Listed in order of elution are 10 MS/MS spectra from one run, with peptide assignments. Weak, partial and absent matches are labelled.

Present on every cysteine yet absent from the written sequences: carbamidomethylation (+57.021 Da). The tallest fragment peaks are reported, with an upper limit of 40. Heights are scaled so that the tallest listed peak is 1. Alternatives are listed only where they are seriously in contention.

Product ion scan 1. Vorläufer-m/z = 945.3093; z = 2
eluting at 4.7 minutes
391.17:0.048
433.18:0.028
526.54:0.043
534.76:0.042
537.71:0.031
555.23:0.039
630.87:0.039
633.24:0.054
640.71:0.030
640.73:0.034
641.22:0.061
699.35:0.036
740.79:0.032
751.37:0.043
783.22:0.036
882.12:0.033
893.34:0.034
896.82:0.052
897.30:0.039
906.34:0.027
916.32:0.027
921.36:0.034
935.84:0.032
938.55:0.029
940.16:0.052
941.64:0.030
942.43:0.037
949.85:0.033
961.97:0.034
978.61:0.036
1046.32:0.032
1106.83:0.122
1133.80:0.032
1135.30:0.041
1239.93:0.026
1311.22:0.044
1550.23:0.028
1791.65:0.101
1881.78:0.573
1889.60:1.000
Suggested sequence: no peptide assigned

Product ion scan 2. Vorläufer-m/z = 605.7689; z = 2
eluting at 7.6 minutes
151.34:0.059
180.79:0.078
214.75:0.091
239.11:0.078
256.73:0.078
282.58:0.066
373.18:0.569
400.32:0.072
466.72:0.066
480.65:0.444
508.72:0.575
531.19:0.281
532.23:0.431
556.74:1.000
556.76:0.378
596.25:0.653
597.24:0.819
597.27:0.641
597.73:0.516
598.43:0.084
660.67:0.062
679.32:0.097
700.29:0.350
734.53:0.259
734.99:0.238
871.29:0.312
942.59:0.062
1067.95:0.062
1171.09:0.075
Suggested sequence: unidentified

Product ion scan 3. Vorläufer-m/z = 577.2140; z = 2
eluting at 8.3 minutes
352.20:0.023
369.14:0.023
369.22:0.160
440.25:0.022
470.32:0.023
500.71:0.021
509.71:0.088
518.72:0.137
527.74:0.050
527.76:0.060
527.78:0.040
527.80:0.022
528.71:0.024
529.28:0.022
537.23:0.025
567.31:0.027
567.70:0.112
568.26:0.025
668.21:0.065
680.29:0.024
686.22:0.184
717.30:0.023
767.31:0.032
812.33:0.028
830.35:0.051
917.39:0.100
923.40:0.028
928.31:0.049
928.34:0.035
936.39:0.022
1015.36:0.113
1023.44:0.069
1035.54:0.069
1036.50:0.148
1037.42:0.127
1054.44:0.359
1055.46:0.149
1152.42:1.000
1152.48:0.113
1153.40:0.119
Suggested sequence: none found

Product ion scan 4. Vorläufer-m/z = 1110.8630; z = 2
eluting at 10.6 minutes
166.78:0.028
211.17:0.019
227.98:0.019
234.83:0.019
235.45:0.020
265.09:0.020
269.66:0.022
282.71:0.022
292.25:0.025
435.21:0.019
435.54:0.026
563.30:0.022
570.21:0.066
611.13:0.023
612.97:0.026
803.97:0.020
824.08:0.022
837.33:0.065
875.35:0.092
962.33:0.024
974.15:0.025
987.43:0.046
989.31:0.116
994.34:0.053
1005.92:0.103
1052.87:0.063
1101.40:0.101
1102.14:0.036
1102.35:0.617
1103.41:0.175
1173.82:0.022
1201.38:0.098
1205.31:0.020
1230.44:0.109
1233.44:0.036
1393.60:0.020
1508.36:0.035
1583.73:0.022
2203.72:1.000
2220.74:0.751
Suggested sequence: unidentified

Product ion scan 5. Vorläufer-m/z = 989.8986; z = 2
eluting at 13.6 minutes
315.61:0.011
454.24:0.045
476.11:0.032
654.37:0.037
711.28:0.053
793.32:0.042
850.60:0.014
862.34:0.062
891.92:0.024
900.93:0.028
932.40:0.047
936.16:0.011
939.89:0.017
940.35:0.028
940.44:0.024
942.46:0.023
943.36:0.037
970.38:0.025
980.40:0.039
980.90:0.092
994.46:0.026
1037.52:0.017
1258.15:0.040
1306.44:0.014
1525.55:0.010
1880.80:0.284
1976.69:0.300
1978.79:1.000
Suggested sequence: unidentified

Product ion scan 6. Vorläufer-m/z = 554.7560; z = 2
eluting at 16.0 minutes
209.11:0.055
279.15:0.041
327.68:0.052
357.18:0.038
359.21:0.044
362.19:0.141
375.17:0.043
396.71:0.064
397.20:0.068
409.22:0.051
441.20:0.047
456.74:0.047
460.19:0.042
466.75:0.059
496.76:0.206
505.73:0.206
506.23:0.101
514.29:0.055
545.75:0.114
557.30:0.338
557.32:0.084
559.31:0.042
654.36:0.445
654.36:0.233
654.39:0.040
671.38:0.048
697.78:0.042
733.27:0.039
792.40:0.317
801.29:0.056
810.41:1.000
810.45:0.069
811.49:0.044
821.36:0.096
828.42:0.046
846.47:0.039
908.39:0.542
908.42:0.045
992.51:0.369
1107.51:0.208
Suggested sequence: not identified

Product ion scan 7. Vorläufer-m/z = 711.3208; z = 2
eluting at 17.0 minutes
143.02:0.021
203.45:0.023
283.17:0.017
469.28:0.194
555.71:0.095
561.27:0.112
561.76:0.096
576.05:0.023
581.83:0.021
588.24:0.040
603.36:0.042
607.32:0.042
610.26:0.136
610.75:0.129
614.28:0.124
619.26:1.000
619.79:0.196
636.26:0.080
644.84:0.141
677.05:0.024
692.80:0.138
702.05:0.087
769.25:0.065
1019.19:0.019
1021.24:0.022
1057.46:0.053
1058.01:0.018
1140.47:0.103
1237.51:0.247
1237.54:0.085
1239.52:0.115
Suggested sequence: no reliable match

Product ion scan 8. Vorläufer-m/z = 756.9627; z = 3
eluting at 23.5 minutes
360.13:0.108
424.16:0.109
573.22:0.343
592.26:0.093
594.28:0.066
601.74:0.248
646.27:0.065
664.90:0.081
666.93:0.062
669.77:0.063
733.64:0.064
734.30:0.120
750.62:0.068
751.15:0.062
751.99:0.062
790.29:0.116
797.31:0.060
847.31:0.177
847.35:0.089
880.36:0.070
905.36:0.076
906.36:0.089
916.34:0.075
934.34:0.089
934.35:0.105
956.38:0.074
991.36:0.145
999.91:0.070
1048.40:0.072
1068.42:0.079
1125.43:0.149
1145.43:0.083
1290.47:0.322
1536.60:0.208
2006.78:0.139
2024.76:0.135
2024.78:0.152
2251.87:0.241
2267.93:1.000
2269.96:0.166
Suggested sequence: unidentified

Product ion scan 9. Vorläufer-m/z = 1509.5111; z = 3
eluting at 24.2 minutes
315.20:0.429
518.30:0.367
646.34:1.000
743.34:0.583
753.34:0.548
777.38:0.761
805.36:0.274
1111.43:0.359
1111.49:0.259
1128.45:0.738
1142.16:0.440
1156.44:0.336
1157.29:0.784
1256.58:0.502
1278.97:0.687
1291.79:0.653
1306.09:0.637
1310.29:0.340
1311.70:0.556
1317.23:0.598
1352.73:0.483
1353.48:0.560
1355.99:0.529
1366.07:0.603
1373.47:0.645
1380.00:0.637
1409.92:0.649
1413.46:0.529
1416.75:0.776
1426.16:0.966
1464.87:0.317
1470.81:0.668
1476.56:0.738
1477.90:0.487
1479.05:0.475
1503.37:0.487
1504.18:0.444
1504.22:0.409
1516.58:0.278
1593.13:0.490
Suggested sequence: no confident match

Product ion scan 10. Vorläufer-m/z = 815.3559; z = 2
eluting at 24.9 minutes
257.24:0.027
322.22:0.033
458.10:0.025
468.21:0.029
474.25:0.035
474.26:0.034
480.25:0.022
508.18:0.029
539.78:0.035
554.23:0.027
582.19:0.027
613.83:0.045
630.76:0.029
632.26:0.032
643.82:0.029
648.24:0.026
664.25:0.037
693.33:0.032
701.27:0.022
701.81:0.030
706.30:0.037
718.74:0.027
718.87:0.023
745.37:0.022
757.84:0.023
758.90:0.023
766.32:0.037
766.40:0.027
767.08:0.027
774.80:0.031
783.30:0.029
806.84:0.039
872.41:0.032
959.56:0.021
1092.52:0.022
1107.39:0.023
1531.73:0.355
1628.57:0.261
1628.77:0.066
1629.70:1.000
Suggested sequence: KKT(ph)VSFSS(ph)MPTEK (very low); or KKTVS(ph)FSS(ph)MPTEK (very low); or KKT(ph)VSFS(ph)SMPTEK (very low); or KKT(ph)VS(ph)FSSMPTEK (very low)
These differ only in where the modification sits.
Peak assignments (best match):
257.24:0.027 = ?
322.22:0.033 = ?
458.10:0.025 = ?
468.21:0.029 = ?
474.25:0.035 = y4
474.26:0.034 = ?
480.25:0.022 = ?
508.18:0.029 = ?
539.78:0.035 = ?
554.23:0.027 = ?
582.19:0.027 = ?
613.83:0.045 = ?
630.76:0.029 = ?
632.26:0.032 = ?
643.82:0.029 = ?
648.24:0.026 = ?
664.25:0.037 = ?
693.33:0.032 = ?
701.27:0.022 = ?
701.81:0.030 = ?
706.30:0.037 = ?
718.74:0.027 = ?
718.87:0.023 = ?
745.37:0.022 = ?
757.84:0.023 = ?
758.90:0.023 = ?
766.32:0.037 = ?
766.40:0.027 = ?
767.08:0.027 = ?
774.80:0.031 = ?
783.30:0.029 = ?
806.84:0.039 = p-NH3++
872.41:0.032 = ?
959.56:0.021 = ?
1092.52:0.022 = ?
1107.39:0.023 = ?
1531.73:0.355 = ?
1628.57:0.261 = ?
1628.77:0.066 = ?
1629.70:1.000 = p

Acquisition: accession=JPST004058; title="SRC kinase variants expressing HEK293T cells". The sample was taken from Homo sapiens. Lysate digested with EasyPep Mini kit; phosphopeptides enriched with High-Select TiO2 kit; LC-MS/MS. Sample details: strain: HEK293T; material: cell lysate; extract: TiO2 phosphopeptide enrichment. Proteolytic enzyme: trypsin.